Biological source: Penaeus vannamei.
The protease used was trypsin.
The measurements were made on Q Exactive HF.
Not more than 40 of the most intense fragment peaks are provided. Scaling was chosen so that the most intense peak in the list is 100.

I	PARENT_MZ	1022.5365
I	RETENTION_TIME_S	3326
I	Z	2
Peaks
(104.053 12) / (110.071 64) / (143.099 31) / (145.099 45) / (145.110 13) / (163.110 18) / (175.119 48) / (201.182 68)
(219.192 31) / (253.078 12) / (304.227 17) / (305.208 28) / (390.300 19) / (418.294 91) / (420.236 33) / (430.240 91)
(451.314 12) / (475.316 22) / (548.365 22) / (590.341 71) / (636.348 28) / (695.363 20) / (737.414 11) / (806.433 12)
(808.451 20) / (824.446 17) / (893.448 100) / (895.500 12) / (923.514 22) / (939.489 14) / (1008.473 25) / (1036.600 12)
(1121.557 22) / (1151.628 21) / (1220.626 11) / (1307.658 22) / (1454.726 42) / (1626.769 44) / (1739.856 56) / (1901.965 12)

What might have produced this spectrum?
[+304.2054]-LGDFSVIDQEFNSIR
Match probability: 99%
Also possible: -

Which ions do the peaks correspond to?
y(7) 893.448 | b(1) 418.294 | b(3) 590.341 | b(13)-17 1739.856 | y(1) 175.119 | y(14) 1626.769 | y(12) 1454.726 | y(5) 636.348 | y(8) 1008.473 | y(11) 1307.658 | y(9) 1121.557 | b(6) 923.514 | b(2) 475.316 | b(8) 1151.628 | a(1) 390.300 | b(5) 824.446 | b(7) 1036.600 | b(5)-18 806.433 | b(4) 737.414 | y(10) 1220.626

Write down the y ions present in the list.
y1, y5, y7, y8, y9, y10, y11, y12 and y14.

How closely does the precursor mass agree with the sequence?
Calc. m/z 1022.5363, error +0.2 ppm.

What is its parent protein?
Heat shock protein (C7M84_005062, A0A423TIS3), residues 11 to 25.

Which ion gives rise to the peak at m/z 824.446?
At m/z 824.446: b(5), corresponding to the first 5 residues (LGDFS), charge 1+.